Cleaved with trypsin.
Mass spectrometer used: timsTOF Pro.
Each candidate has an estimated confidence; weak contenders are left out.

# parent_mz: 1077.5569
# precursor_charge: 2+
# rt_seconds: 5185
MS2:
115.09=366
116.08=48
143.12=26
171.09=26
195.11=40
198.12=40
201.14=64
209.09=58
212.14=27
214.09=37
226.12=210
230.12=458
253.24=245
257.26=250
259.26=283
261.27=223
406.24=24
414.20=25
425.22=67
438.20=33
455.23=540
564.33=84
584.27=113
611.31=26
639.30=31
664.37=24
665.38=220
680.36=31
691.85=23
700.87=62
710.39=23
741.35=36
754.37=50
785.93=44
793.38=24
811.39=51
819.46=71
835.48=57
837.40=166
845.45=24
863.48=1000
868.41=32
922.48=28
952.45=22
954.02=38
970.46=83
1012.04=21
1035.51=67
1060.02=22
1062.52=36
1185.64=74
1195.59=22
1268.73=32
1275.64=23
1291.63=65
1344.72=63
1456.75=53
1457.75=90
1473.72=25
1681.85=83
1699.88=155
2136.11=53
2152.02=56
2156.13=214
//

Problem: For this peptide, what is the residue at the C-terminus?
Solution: The residue is asparagine (N).

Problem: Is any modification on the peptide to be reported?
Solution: Yes, the peptide has a TMTpro tag on the N-terminus.

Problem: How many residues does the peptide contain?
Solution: Peptide length = 19 residues.

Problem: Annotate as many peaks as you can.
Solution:
  863.48 b6
  455.23 y4
  230.12 y2
  665.38 b4
  226.12 int(PQ)
  1699.88 b15
  584.27 y5
  1457.75 b13
  564.33 b3
  1681.85 b15-H2O
  1185.64 b9
  1291.63 y13
  835.48 a6
  811.39 y8
  754.37 y7
  198.12 int(PQ-CO)
  195.11 int(PP)
  438.20 y4-NH3
  868.41 y9
  793.38 y8-H2O

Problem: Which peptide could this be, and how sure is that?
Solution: (+304.21)-TASTPTPPQTGGGLEPQPN
Conf.: 0.99